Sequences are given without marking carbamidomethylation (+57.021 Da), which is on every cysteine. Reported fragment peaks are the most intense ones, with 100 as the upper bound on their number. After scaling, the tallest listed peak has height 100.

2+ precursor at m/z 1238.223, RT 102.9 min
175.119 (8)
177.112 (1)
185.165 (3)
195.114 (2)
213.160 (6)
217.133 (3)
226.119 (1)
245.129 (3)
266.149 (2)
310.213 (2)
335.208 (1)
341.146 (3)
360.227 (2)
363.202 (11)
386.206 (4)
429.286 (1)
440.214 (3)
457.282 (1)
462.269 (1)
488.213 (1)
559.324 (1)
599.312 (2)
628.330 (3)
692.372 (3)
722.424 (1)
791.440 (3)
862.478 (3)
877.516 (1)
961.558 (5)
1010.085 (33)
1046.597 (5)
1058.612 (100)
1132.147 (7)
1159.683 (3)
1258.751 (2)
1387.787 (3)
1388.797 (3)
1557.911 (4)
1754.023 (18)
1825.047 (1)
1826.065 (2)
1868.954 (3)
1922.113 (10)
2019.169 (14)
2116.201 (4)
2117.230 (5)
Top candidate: VLFPPPAPVGLEVIALAVAALFDR
Posterior probability: 99%
Alternatives: none close
Mods: none
Chemical formula: C120H191N27O29
Intensity explained: 89%
Bonds covered: 15 of 23
From protein: Acetyl/propionyl/methylcrotonyl-CoA carboxylase subunit alpha (accC1, Q0KF85)
Protein positions: 459-482
Protein's organism: Cupriavidus necator
Order not shown by the fragments: V1-L2, P8-V9, G10-L11, A15-L16, A19-D23
Marked peaks:
1058.612 y21++
1010.085 y20++
1754.023 y17
2019.169 y20
363.202 int PPPA
1922.113 y19
175.119 y1
1132.147 y22++
213.160 b2
961.558 y19++
1046.597 y10
1557.911 y15
2116.201 y21
862.478 y8
185.165 a2
217.133 int FP-CO
1388.797 y13 13C
1387.787 y13
791.440 y7
245.129 int FP
1159.683 y11
692.372 y6
1258.751 y12
266.149 int PPA
195.114 int PP
360.227 b3
457.282 b4
722.424 b7
462.269 int PPAPV
877.516 y17++
1825.047 y18
429.286 a4
559.324 int PPPAPV

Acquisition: The sample was prepared from Cupriavidus necator H16. Experimental condition: strain: H16 (DSM 428); genome: GCA_000009285.2; material: whole cells; setting: chemostat steady state; medium: minimal medium, ammonium limitation (fructose carbon source); dilution rate: 0.25 per hour. Proteolytic enzyme: trypsin. Instrument and fragmentation method: Q Exactive HF, HCD.